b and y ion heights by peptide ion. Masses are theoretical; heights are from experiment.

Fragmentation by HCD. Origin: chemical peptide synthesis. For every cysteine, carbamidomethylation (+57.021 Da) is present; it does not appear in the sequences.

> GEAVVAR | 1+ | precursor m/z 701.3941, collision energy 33
175.119 89 y1
187.071 15 b2
246.156 12 y2
258.108 80 b3
345.224 7 y3
357.177 100 b4
456.245 22 b5
515.330 93 y5
527.282 8 b6

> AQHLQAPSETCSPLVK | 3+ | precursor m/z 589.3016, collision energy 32
147.113 53 y1
200.103 8 b2
246.181 18 y2
289.656 7 b5^2
325.174 6 b6^2
337.162 36 b3
352.194 6 y6^2
359.265 3 y3
373.701 13 b7^2
402.718 11 y7^2
417.217 2 b8^2
450.246 36 b4
456.318 48 y4
481.738 4 b9^2
532.262 6 b10^2
543.350 42 y5
559.282 36 y10^2
578.305 52 b5
594.800 3 y11^2
649.342 100 b6
703.381 56 y6
746.394 3 b7
783.901 2 y14^2
804.428 49 y7
833.426 7 b8
933.471 20 y8
962.469 25 b9
1020.503 29 y9
1063.517 2 b10
1117.556 10 y10
1188.593 2 y11
1310.579 1 b12

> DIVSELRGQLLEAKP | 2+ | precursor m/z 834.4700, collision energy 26
116.071 24 y1
229.118 35 b2
244.166 45 y2
315.203 35 y3
328.187 21 b3
415.219 7 b4
444.245 13 y4
499.767 9 b9^2
544.261 5 b5
556.309 37 b10^2
557.329 5 y5
562.843 3 y10^2
612.851 30 b11^2
657.345 4 b6
677.372 53 b12^2
712.891 25 b13^2
720.414 6 y13^2
776.938 57 b14^2
813.446 25 b7
870.468 4 b8
998.527 29 b9
1111.611 49 b10
1224.695 58 b11
1353.737 81 b12
1424.774 100 b13
1552.869 5 b14

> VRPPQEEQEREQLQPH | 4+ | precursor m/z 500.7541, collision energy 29
156.077 22 y1
225.645 4 b4^2
253.130 100 y2
256.177 51 b2
289.674 23 b5^2
353.230 40 b3
354.195 7 b6^2
381.188 4 y3
418.717 5 b7^2
454.241 5 y7^2
494.272 5 y4
518.762 23 y8^2
549.929 7 y13^3
578.341 26 b5
582.280 40 y14^3
582.791 46 y9^2
583.296 29 b14^3
622.331 4 y5
625.318 4 b10^2
634.314 20 y15^3
647.313 41 y10^2
689.839 3 b11^2
707.383 17 b6
711.834 61 y11^2
753.868 5 b12^2
775.863 5 y12^2
836.426 5 b7

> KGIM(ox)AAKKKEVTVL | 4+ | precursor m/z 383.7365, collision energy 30
132.102 100 y1
186.124 2 b2
223.625 3 b4^2
231.170 2 y2
299.208 9 b3
400.909 3 b11^3
422.757 2 b8^2
434.592 22 b12^3
467.615 16 b13^3
486.805 3 b9^2
517.280 7 b5
551.326 10 b10^2
588.317 7 b6
600.860 30 b11^2
651.384 33 b12^2
716.412 3 b7

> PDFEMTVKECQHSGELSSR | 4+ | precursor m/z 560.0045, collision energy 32
175.119 16 y1
213.087 51 b2
262.151 3 y2
349.183 22 y3
360.155 16 b3
436.715 15 y8^2
462.267 32 y4
473.221 14 y12^3
489.198 27 b4
501.552 11 b12^3
506.244 3 y13^3
530.562 7 b13^3
539.250 3 b9^2
539.927 11 y14^3
580.759 16 y10^2
583.607 24 y15^3
591.310 15 y5
592.584 7 b15^3
619.265 3 b10^2
620.238 15 b5
626.621 16 y16^3
645.281 41 y11^2
648.331 77 y6
675.644 49 y17^3
683.294 8 b11^2
709.328 100 y12^2
713.986 91 y18^3
721.286 11 b6
735.363 95 y7
758.862 35 y13^2
809.386 50 y14^2
872.422 23 y8
874.906 42 y15^2
939.428 19 y16^2
1000.481 5 y9
1160.511 8 y10
1289.554 3 y11

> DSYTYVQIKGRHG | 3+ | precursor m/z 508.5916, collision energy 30
203.066 13 b2
213.098 4 y2
277.662 1 y5^2
366.130 2 b3
398.233 4 y7^2
426.221 11 y4
447.767 23 y8^2
467.177 2 b4
529.299 44 y9^2
554.316 15 y5
579.823 100 y10^2
661.354 51 y11^2
667.400 9 y6
704.870 4 y12^2
795.458 13 y7
894.527 7 y8
1057.590 2 y9

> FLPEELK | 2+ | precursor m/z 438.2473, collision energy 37
147.113 54 y1
260.197 43 y2
261.160 25 b2
308.171 34 y5^2
389.239 27 y3
518.282 34 y4
615.335 100 y5
728.419 4 y6

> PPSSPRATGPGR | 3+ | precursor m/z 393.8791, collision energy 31
175.119 2 y1
386.215 1 y4
397.711 2 b8^2
406.230 3 y8^2
449.746 5 y9^2
493.262 20 y10^2
541.789 100 y11^2
558.299 2 y6
794.416 2 b8